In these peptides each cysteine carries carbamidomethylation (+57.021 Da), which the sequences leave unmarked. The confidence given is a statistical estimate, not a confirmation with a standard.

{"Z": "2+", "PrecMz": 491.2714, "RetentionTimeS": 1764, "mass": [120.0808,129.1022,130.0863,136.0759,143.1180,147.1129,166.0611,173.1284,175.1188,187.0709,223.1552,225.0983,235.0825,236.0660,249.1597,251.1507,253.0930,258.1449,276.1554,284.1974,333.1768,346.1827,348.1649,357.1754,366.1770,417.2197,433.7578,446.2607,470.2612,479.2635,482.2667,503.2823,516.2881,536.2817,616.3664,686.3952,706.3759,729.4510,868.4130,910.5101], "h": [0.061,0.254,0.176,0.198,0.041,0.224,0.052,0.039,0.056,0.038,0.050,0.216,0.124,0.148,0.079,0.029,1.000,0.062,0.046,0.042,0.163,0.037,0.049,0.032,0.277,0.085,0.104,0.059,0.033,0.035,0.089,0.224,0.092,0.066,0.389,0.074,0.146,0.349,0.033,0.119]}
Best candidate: HLVEVQEK - 95%
PTMs: none; Formula: C43H72N12O14; Calculated mass: 980.5291 Da; Error: -0.9 ppm; Cleavages seen: 4 of 7; Measured neutral mass: 980.528 Da; Order taken from the database: H1-L2, V3-E4, V5-Q6
Peak identities: 129.1022 (y1-H2O) | 147.1129 (y1) | 503.2823 (y4) | 130.0863 (y1-NH3) | 482.2667 (precursor-H2O++) | 258.1449 (y2-H2O) | 223.1552 (a2) | 276.1554 (y2) | 479.2635 (b4) | 357.1754 (internal EVQ) | 251.1507 (b2)

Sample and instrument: The sample: organism: Metallosphaera javensis and Candidatus Micrarchaeota ARM-1; material: whole cells; treatment: co-culture with symbiont ARM-1. The proteins underwent trypsin digestion. The instrument in this experiment was Orbitrap Exploris 480; ions were fragmented by HCD.